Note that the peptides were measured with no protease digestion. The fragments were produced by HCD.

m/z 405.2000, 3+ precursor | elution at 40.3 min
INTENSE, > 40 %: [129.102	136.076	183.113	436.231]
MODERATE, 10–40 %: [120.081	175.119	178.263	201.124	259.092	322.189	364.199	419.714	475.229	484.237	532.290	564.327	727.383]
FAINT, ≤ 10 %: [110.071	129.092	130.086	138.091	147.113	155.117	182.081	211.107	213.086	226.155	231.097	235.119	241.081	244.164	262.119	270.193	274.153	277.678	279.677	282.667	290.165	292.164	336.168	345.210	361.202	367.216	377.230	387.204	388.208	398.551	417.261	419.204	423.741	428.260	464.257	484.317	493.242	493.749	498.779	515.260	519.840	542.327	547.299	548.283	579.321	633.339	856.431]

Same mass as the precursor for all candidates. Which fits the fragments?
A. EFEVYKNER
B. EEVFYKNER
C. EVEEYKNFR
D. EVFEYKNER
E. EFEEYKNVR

Best fit: C
Matches among the b and y ions: 1 for A, 3 for B, 9 for C, 3 for D and 1 for E.

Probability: 0.99
Fragment annotation:
120.081	imm. F
136.076	imm. Y
175.119	y1
201.124	a2
211.107	b2-H2O
231.097	int. EE-CO
241.081	int. EE-H2O
259.092	int. EE
262.119	int. NF
274.153	y4-NH3^2+
282.667	y4^2+
292.164	int. YK
322.189	y2
364.199	y5^2+
419.204	y3-NH3
419.714	y6-H2O^2+
436.231	y3
484.237	y7-H2O^2+
493.242	y7^2+
547.299	y4-NH3
564.327	y4
727.383	y5
856.431	y6